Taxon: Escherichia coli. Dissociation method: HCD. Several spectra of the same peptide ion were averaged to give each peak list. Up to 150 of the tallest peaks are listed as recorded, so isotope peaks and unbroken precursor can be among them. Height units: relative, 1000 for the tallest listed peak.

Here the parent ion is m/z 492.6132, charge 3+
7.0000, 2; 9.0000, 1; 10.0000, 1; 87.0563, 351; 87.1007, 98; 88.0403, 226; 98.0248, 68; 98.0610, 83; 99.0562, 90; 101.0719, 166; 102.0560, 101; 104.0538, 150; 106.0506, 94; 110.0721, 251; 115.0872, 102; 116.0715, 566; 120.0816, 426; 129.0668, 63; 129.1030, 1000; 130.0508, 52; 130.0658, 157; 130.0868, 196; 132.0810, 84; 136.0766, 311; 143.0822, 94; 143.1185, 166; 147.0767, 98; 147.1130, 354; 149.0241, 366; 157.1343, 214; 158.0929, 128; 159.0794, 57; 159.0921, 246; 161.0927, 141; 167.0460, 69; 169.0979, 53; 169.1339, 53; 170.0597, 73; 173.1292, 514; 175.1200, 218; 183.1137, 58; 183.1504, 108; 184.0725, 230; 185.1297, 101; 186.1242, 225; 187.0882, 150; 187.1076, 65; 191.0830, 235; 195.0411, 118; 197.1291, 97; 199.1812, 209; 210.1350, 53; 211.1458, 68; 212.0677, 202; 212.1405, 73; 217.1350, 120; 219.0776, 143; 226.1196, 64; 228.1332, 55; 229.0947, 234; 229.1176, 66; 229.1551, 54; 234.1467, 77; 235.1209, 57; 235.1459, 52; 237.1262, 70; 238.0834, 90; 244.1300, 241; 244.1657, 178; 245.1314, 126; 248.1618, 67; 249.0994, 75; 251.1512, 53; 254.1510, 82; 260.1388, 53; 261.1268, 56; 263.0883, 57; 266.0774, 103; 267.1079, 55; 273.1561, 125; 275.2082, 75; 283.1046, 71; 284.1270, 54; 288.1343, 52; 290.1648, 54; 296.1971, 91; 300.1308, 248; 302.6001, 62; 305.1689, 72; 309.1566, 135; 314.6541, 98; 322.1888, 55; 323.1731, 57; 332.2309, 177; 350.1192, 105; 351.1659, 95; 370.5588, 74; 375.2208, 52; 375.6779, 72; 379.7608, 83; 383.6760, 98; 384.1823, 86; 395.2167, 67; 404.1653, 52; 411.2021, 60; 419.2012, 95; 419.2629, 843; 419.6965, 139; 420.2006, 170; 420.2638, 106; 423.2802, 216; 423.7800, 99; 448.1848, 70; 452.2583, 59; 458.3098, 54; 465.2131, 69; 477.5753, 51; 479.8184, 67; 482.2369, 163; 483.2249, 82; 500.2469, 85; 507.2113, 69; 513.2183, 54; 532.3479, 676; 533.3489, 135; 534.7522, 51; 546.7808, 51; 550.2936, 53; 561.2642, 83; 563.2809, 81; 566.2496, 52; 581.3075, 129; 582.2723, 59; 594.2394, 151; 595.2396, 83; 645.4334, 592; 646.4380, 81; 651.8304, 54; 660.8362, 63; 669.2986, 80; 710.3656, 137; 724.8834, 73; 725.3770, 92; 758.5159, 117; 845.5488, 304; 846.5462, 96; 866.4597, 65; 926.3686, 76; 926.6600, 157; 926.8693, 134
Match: M[+15.9949]QGNALTVLLSGKK
Match confidence: 0.99
Mods: oxidation on M1
Formula: C63H114N18O20S
Theoretical neutral mass: 1474.8177 Da
Bond coverage: 8 of 13
Interpreted peaks:
147.11	y1
275.21	y2
332.23	y3
419.26	y4
210.14	y4++
532.35	y5
645.43	y6
845.55	y8
423.28	y8++
479.82	y9++
129.10	y1-H2O
130.09	y1-NH3
273.16	int. SGK
300.13	int. QGN
87.06	imm. N
101.07	imm. Q
104.05	imm. M
420.26	y4 isotope
423.78	y8++ isotope
533.35	y5 isotope
646.44	y6 isotope
846.55	y8 isotope